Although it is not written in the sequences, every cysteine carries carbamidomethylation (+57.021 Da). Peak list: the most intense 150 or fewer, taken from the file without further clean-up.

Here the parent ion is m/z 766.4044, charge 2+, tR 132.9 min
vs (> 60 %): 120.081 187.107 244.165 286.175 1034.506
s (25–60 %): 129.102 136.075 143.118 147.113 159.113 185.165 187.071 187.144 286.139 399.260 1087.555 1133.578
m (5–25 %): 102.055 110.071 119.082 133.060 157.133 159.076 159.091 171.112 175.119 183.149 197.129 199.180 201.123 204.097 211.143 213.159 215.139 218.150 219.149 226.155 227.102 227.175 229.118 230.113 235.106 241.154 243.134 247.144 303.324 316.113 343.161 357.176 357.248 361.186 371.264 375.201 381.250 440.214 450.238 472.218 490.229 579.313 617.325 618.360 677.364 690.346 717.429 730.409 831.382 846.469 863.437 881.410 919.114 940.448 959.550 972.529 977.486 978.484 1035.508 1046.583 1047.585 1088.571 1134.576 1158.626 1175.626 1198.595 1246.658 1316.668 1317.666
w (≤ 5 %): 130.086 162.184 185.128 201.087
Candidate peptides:
1. GIDAESIEVNFIPK (99%)
Modified residues: none | Chemical formula: C69H110N16O23 | Calculated mass: 1530.7930 Da | Precursor mass error: +0.8 ppm | Backbone bonds with an ion: 11 of 13 | Measured neutral mass: 1530.794 Da
Labelled peaks:
ion	m/z
y1	147.11
y2	244.17
y3	357.25
y5	618.36
y6	717.43
y7	846.47
y8	959.55
y9	1046.58
y10	1175.63
y11	1246.66
b2	171.11
b3	286.14
b4	357.18
y1-H2O	129.10
y1-NH3	130.09
y2-H2O	226.16
y10-H2O++	579.31
a2	143.12
internal DAE	316.11
internal EVN	343.16
internal VNF	361.19
internal NFI	375.20
internal EVNF	490.23
E immonium	102.06
F immonium	120.08
Likely interfering peptide: SVVIVGGGWGGLTMAK [z=2] - b2 187.11, y2 218.15, b3 286.18, b4 399.26, y4 450.24, y7 677.36, y8 863.44, y10 977.49, y11 1034.51, y12 1133.58

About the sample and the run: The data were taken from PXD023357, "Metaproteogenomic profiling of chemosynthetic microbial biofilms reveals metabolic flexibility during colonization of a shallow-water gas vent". The sample: organism: microbial mat metagenome (Epsilon- and Gammaproteobacteria); material: filamentous microbial biofilm; setting: shallow-water marine gas vent, about 3 m depth; extract: total protein, Laemmli buffer and urea, in-gel trypsin digest; method: label-free nanoLC-MS/MS, C18, Q Exactive HF, data-dependent acquisition. Protease for the digest: trypsin.